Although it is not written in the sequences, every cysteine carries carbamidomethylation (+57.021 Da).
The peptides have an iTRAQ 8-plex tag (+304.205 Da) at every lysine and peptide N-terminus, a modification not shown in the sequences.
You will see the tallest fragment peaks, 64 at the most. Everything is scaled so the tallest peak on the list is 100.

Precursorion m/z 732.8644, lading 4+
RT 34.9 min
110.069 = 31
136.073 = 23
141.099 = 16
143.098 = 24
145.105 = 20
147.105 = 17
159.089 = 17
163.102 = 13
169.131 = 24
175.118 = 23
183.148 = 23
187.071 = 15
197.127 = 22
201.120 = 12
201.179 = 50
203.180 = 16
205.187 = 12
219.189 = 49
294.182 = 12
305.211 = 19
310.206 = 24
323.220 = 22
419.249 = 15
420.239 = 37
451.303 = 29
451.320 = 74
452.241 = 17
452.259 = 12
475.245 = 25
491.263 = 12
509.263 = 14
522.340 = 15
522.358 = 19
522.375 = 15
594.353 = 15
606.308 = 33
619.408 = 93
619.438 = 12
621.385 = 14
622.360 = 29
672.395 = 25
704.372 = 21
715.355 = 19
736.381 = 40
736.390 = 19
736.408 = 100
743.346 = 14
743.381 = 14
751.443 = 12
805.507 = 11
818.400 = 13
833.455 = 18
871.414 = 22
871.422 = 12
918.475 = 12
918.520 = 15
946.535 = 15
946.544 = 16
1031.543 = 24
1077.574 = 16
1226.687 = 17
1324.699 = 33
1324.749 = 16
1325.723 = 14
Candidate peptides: {"M[Oxidation]GINPIMMSAGELESGNAGEPAK": "90%"}
PTMs: oxidation on M1
Molecular formula: C109[13C]14H206N32[15N]2O41S3
Precursor error: -12.5 ppm
Intensity explained: 28%
Cleavages seen: 10 of 22
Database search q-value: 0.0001
Stretches of unproven order: M8-E20
Peaks accounted for: y1 = 451.320, y2 = 522.358, y3 = 619.408, y3++ = 310.206, b1 = 452.241, b2 = 509.263, b3 = 622.360, b4 = 736.390, b5 = 833.455, b6 = 946.535, b7 = 1077.574, b2-H2O = 491.263, b4-CH4SO = 672.395, a3 = 594.353, whole tag = 305.211

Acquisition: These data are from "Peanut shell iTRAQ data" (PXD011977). Sample origin: Arachis hypogaea. Recorded for this sample: run type: fraction series; material: shell; extract: high-pH reversed-phase peptide fraction; itraq channels: mixed treatment conditions. The peptides result from digestion with trypsin. Mass spectrometer: TripleTOF 5600.